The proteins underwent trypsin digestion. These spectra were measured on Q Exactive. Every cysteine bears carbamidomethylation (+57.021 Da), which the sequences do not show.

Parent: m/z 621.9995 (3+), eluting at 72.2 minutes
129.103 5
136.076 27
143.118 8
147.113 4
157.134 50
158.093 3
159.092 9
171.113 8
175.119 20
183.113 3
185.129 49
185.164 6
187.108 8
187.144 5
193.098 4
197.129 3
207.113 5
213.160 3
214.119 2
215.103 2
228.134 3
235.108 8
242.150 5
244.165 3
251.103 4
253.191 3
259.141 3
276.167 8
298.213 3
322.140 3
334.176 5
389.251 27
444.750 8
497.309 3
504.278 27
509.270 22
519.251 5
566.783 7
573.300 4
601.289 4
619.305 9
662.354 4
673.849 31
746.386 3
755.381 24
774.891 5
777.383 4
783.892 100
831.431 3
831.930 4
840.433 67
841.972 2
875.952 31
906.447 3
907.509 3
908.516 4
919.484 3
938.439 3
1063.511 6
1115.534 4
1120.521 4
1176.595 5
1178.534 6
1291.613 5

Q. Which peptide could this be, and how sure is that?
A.
#1 LALGYTLDELRN(deam)DITR, 99%

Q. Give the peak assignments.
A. 136.076 (imm. Y), 143.118 (internal LG-CO), 157.134 (a2), 158.093 (y1-NH3), 171.113 (internal LG), 175.119 (y1), 185.129 (b2), 242.150 (internal ALG), 259.141 (y2-NH3), 276.167 (y2), 298.213 (b3), 322.140 (internal GYT), 334.176 (internal LGY), 389.251 (y3), 444.750 (y7(2+)), 504.278 (y4), 509.270 (y8(2+)), 566.783 (y9(2+)), 601.289 (y5-H2O), 619.305 (y5), 673.849 (y11(2+)), 755.381 (y12(2+)), 774.891 (y13-H2O(2+)), 783.892 (y13(2+)), 831.431 (y14-H2O(2+)), 831.930 (y14-H2O(2+) isotope), 840.433 (y14(2+)), 875.952 (y15(2+)), 1115.534 (y9-NH3)

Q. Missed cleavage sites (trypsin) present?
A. 1 missed, following R11.

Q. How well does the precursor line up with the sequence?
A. Using the theoretical m/z of 621.9985, one obtains an error of +1.5 ppm.

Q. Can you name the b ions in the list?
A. b2 and b3.

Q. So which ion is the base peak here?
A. The ion at m/z 783.892 is y13(2+), corresponding to the last 13 residues (GYTLDELRNDITR), charge 2+.